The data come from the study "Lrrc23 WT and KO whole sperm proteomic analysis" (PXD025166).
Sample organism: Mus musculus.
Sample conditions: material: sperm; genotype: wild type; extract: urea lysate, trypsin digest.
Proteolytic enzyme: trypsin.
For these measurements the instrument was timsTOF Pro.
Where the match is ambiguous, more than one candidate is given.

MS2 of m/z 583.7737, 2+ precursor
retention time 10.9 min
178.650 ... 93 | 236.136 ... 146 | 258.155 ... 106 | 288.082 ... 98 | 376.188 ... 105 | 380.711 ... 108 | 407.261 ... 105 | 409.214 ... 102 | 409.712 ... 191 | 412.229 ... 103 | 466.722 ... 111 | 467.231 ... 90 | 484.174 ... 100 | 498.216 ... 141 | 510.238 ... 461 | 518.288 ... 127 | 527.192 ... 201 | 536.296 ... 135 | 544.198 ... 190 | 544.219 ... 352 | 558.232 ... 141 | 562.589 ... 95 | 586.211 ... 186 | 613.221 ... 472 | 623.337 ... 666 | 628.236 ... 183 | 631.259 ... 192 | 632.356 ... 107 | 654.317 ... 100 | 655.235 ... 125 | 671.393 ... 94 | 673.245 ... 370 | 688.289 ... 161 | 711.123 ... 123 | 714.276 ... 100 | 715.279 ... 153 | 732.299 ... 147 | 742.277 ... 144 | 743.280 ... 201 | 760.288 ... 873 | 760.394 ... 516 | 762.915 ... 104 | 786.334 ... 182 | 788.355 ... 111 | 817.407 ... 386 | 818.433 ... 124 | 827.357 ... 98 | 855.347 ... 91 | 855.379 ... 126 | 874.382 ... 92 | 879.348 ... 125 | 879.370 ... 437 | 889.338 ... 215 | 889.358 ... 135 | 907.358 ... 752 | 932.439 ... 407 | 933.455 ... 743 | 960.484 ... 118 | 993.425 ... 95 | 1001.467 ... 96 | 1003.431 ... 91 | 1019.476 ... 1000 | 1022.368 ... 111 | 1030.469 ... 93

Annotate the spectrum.
mz,ion
407.261,y3
466.722,y7^2
510.238,y8^2
654.317,y5
655.235,b5-18
673.245,b5
742.277,b6-18
760.288,b6
879.348,a7
889.338,b7-18
907.358,b7
932.439,y7
1001.467,y8-18
1019.476,y8

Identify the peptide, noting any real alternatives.
- FSMFC[Carbamidomethyl]SFLK - almost certain